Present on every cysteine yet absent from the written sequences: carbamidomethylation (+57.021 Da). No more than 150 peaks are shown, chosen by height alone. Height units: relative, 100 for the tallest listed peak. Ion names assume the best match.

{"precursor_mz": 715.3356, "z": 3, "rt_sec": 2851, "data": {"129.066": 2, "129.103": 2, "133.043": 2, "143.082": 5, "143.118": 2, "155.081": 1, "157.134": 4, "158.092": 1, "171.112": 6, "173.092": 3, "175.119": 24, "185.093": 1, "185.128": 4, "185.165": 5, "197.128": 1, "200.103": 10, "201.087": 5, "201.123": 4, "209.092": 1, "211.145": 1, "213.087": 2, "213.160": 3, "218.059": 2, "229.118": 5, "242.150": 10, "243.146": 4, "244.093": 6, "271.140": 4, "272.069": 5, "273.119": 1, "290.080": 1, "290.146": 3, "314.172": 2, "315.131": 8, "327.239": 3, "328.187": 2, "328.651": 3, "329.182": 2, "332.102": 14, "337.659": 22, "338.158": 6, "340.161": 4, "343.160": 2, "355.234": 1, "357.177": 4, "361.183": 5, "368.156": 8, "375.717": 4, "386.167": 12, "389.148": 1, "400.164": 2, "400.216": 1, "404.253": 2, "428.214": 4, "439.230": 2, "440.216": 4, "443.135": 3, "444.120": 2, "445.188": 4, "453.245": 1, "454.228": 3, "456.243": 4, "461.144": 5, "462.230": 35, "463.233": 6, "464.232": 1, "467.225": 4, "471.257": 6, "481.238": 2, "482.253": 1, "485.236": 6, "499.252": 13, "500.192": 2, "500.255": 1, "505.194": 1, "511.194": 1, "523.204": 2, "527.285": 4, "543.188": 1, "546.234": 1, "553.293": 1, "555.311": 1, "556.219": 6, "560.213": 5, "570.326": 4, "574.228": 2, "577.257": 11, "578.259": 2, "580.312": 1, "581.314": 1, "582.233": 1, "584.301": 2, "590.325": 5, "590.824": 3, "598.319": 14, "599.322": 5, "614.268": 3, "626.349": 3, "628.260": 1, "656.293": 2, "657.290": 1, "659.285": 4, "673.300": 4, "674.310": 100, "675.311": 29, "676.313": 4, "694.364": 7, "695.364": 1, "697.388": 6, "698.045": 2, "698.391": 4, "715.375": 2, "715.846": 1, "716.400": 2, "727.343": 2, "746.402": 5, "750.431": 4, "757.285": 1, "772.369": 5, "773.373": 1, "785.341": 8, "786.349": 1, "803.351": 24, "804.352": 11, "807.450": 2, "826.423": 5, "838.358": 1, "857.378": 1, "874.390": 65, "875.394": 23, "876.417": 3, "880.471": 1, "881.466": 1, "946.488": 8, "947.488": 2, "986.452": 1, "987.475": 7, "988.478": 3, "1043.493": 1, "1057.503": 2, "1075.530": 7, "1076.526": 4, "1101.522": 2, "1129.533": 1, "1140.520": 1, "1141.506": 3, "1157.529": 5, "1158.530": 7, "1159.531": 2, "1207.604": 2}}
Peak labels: internal-AG = 129.07, imm. C(cam) = 133.04, b2+ = 143.08, internal-TA-H2O = 155.08, internal-IA-CO = 157.13, y1-NH3+ = 158.09, internal-TA = 173.09, y1+ = 175.12, internal-PD-CO = 185.09, internal-IA = 185.13, internal-IV-CO = 185.17, b3+ = 200.10, internal-AE = 201.09, internal-DI-CO = 201.12, internal-PD = 213.09, internal-IV = 213.16, internal-CG = 218.06, internal-DI = 229.12, a4+ = 243.15, internal-GAD = 244.09, b4+ = 271.14, internal-EC-H2O = 272.07, y2-NH3+ = 273.12, internal-EC = 290.08, y2+ = 290.15, internal-IAE = 314.17, internal-AGAD = 315.13, internal-DIV = 328.19, y6-H2O++ = 328.65, internal-CGN = 332.10, y6++ = 337.66, y6++ M+1 = 338.16, internal-GADI = 357.18, y3+ = 361.18, b5-H2O+ = 368.16, b5+ = 386.17, internal-VEC = 389.15, internal-NIAE = 428.21, internal-CGNI = 445.19, internal-ECGN = 461.14, y4+ = 462.23, y4+ M+1 = 463.23, y4+ M+2 = 464.23, a6+ = 471.26, b6-H2O+ = 481.24, y9-H2O++ = 485.24, b6+ = 499.25, internal-PDTAD = 500.19, b6+ M+1 = 500.26, a7+ = 570.33, y5+ = 577.26, y5+ M+1 = 578.26, b7-H2O+ = 580.31, b7+ = 598.32, b7+ M+1 = 599.32, y6-H2O+ = 656.29, y6+ = 674.31, y6+ M+1 = 675.31, y6+ M+2 = 676.31, b8+ = 697.39, b8+ M+1 = 698.39, y7-H2O+ = 785.34, y7-H2O+ M+1 = 786.35, y7+ = 803.35, y7+ M+1 = 804.35, b9+ = 826.42, y8+ = 874.39, y8+ M+1 = 875.39, b10+ = 986.45, y9+ = 987.48, y9+ M+1 = 988.48, y10+ = 1101.52, a12+ = 1129.53, y11-NH3+ = 1141.51, b12+ = 1157.53, y11+ = 1158.53, y11+ M+1 = 1159.53
Best candidate: AAGADIVVECGNIAEPDTADR
Certainty: 99%
Competing matches: none found
Modifications: only the fixed ones
Calculated monoisotopic mass: 2142.9852 Da
Matched intensity: 77%
Bond coverage: 19 of 20

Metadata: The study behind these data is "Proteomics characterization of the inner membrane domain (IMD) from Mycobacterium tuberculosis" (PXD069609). The origin of the sample is Mycobacterium tuberculosis TBR27. Sample conditions: material: inner membrane domain fraction; medium: Middlebrook 7H9 with OADC. The sample was digested using trypsin. The measurements were made on Q Exactive.